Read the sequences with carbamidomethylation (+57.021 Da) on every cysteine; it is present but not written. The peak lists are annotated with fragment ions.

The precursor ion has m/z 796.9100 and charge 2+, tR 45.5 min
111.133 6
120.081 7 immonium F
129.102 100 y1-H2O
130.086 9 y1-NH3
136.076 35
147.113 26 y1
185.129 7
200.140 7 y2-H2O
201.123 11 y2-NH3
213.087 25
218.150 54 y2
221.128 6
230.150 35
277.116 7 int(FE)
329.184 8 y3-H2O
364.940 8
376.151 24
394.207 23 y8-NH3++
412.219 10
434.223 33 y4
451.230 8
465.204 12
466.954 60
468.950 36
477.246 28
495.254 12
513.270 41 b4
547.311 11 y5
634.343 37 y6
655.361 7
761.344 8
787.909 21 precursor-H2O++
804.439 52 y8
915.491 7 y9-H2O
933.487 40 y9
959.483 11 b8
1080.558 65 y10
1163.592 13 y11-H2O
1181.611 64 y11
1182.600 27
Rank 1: [Acetyl]-VNRTFEGLSLSEAK (probable)
PTMs: acetylation on the N-terminus
Calculated monoisotopic mass: 1591.8206 Da
Mass error: -9.5 ppm
Observed mass: 1591.805 Da

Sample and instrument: The origin of the sample is Homo sapiens. Which fragmentation method? HCD.